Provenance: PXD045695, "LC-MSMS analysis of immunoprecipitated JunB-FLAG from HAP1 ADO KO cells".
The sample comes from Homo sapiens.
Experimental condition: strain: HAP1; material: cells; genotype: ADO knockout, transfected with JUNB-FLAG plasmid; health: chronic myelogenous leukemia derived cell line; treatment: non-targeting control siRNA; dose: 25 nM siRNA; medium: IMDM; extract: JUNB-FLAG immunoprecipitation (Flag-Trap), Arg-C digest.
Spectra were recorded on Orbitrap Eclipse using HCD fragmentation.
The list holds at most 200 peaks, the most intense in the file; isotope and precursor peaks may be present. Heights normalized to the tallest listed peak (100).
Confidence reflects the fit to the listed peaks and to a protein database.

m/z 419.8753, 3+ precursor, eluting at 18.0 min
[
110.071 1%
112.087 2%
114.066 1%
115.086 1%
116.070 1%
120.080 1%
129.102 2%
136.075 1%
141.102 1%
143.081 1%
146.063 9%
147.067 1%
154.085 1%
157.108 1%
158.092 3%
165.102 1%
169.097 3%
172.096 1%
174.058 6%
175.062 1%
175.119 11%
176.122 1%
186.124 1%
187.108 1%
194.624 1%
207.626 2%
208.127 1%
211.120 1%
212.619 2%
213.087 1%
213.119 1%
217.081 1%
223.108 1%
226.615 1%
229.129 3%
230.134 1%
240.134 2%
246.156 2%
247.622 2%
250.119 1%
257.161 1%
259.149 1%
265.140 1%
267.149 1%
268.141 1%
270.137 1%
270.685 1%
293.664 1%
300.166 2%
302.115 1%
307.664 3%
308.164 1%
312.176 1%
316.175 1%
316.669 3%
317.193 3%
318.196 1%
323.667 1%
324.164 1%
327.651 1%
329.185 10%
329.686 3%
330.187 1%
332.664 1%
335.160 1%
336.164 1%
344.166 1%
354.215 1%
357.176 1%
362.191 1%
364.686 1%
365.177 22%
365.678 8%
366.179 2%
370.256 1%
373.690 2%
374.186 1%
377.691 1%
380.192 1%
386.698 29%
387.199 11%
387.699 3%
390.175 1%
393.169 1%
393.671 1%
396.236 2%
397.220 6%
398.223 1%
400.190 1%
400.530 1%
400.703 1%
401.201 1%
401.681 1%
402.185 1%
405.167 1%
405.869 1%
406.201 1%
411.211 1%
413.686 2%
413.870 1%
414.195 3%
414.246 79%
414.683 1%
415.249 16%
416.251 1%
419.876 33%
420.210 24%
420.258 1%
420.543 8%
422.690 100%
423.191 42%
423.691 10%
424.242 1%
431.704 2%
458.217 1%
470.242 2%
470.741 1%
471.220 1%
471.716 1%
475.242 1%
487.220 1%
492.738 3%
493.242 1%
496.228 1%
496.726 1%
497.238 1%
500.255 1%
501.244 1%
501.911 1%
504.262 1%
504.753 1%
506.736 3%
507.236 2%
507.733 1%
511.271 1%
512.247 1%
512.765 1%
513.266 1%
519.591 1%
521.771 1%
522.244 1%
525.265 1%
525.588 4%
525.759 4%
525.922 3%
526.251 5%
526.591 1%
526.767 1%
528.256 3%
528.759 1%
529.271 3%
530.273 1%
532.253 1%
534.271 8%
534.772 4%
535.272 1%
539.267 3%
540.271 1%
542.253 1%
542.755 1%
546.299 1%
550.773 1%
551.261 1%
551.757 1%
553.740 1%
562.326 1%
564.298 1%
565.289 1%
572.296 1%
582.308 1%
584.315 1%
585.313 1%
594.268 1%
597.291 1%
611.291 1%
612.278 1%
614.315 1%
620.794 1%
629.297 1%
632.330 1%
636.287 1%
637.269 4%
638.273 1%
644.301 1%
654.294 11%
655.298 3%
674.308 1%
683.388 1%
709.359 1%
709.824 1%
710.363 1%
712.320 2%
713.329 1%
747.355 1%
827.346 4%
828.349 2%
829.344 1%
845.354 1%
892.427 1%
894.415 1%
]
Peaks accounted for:
mz,ion
175.12,y1
246.16,y2
317.19,y3
414.25,y4
207.63,y4 2+
529.27,y5
265.14,y5 2+
644.30,y6
400.70,y7 2+
362.19,y9 3+
174.06,b1
302.12,b2
458.22,b3
614.32,b4
307.66,b4 2+
365.18,b5 2+
422.69,b6 2+
471.22,b7 2+
506.74,b8 2+
542.25,b9 2+
157.11,y1-H2O
158.09,y1-NH3
229.13,y2-NH3
300.17,y3-NH3
396.24,y4-H2O
397.22,y4-NH3
512.25,y5-NH3
470.24,y8-NH3 2+
534.27,y9-NH3 2+
597.29,b4-NH3
712.32,b5-NH3
827.35,b6-NH3
413.69,b6-H2O 2+
146.06,a1
413.87,precursor-H2O 3+
414.20,precursor-NH3 3+
419.88,precursor 3+
115.09,int(AA-CO)
141.10,int(PA-CO)
143.08,int(AA)
169.10,int(PA)
213.09,int(DP)
240.13,int(PAA)
112.09,immonium R-NH3
147.07,a1 M+1
175.06,b1 M+1
176.12,y1 M+1
208.13,y4 2+ M+1
230.13,y2-NH3 M+1
308.16,b4 2+ M+1
318.20,y3 M+1
365.68,b5 2+ M+1
366.18,b5 2+ M+2
398.22,y4-NH3 M+1
401.20,y7 2+ M+1
415.25,y4 M+1
416.25,y4 M+2
420.21,precursor 3+ M+1
420.54,precursor 3+ M+2
423.19,b6 2+ M+1
423.69,b6 2+ M+2
470.74,y8-NH3 2+ M+1
507.24,b8 2+ M+1
507.73,b8 2+ M+2
530.27,y5 M+1
534.77,y9-NH3 2+ M+1
535.27,y9-NH3 2+ M+2
542.76,b9 2+ M+1
713.33,b5-NH3 M+1
828.35,b6-NH3 M+1
Candidate: (+42.01)-MQRRDDPAAR, probability 99%
Modified residues: acetylation on the N-terminus; Monoisotopic mass: 1256.6044 Da; Intensity explained: 71%; Backbone bonds with an ion: 9 of 9; From protein: KH domain-containing, RNA-binding, signal transduction-associated protein 1 (KHDRBS1, Q07666); Residues: 1-10; Residues the ladder does not order: none